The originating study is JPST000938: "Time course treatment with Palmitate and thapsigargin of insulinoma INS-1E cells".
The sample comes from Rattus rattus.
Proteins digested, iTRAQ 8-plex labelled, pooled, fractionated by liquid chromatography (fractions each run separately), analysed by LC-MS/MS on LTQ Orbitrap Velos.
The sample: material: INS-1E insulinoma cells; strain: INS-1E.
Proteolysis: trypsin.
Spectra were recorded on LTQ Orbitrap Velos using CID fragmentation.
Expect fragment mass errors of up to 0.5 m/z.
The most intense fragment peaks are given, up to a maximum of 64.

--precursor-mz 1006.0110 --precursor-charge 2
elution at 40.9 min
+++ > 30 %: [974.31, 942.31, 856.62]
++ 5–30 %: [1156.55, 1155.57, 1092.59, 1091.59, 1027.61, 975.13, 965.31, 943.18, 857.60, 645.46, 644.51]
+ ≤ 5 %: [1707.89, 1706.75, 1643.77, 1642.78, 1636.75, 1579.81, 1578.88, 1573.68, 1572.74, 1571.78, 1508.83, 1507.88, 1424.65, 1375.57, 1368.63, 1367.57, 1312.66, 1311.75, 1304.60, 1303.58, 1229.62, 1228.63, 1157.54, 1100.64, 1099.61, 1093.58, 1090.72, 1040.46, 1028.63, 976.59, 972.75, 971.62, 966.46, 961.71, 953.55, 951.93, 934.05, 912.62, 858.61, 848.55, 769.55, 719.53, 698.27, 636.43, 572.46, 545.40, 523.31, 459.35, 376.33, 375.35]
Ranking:
* (+304.21)-AM(+15.99)LM(+15.99)EQDPDVAVTVR - 99%
Monoisotopic mass: 2010.0069 Da
Mass error: +0.3 ppm
Share of listed intensity explained: 36%
Bond coverage: 9 of 14
Measured neutral mass: 2010.007 Da
Residues the ladder does not order: M2-L3, P8-D9, A11-V12, T13-R15
Fragment matches:
375.35: y_3
376.33: b_1
545.40: y_5
636.43: b_3
644.51: y_6
645.46: y_6 iso1
856.62: y_8
857.60: y_8 iso1
953.55: y_9-H2O
971.62: y_9
972.75: y_9 iso1
1099.61: y_10
1100.64: y_10 iso1
1155.57: b_7
1156.55: b_7 iso1
1228.63: y_11
1229.62: y_11 iso1
1367.57: b_9
1368.63: b_9 iso1